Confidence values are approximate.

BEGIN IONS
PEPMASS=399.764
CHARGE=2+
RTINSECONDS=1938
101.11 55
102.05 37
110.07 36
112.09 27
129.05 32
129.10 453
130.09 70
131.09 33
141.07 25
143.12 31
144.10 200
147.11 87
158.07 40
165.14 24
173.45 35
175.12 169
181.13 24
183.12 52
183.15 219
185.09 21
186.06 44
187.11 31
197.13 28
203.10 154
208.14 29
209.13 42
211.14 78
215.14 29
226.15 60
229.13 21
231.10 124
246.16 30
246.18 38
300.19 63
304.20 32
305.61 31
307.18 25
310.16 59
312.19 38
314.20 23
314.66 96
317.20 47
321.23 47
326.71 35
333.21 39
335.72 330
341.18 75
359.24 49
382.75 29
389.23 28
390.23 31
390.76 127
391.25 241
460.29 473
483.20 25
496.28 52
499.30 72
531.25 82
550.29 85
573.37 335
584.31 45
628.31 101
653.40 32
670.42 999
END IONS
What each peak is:
* 101.11 = a(1)
* 112.09 = imm(R-17)
* 175.12 = y(1)
* 183.15 = int PI-28
* 197.13 = int IT-18
* 208.14 = b(2)-18
* 209.13 = b(2)-17
* 211.14 = int PI
* 215.14 = int IT
* 226.15 = b(2)
* 229.13 = y(2)-17
* 246.16 = y(2)
* 312.19 = int PIT
* 321.23 = b(3)-18
* 326.71 = y(6)-18^2+
* 335.72 = y(6)^2+
* 359.24 = y(3)
* 390.76 = prec-18^2+
* 391.25 = prec-17^2+
* 460.29 = y(4)
* 573.37 = y(5)
* 653.40 = y(6)-17
* 670.42 = y(6)
Peptide call: KPITIAR - 80% / KPITLAR - 15%
Leucine and isoleucine cannot be told apart here.
Precursor neutral mass: 797.513 Da

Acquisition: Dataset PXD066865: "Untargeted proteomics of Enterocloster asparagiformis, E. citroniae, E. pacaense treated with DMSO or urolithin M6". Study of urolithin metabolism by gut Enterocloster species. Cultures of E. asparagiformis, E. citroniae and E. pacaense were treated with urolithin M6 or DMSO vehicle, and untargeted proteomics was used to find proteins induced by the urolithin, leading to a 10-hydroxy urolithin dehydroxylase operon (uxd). Experimental condition: material: cell lysate; treatment: vehicle (DMSO); time: 4 h. Proteins were digested with trypsin. For these measurements the instrument was Orbitrap Fusion.